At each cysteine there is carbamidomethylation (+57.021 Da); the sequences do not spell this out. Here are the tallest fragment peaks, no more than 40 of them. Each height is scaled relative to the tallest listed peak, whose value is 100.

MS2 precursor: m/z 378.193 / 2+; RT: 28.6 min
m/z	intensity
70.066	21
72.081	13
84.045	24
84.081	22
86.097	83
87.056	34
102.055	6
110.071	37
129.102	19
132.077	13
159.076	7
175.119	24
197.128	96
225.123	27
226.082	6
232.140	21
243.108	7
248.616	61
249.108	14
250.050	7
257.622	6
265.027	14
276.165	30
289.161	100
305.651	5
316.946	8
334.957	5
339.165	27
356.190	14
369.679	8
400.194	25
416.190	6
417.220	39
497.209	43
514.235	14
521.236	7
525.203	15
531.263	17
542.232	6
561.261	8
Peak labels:
84.045 → a1
86.097 → immonium L/I
87.056 → immonium N
175.119 → y1
197.128 → a2
225.123 → b2
232.140 → y2
243.108 → internal NQ
257.622 → y5-NH3(2+)
289.161 → y3
339.165 → b3
356.190 → internal LNQ
369.679 → parent-NH3(2+)
400.194 → y4-NH3
417.220 → y4
514.235 → y5-NH3
531.263 → y5
Rank 1: (pyro)-QLNQGGR (99%)
Modifications: cyclisation to pyroglutamate on the N-terminus
Formula: C30H50N12O11
Calculated monoisotopic mass: 754.3722 Da
Explained intensity: 60%
Protein: Titin (Ttn, A2ASS6)
Taxon: Mus musculus
Observed mass: 754.371 Da

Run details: organism=Mus musculus. Sample details: extract: anion exchange (Resource Q) protein complex fraction, SDS-PAGE lane in-gel digest. The protein sample was treated with trypsin for digestion. Peptides were fragmented with HCD and the spectra were recorded on Q Exactive.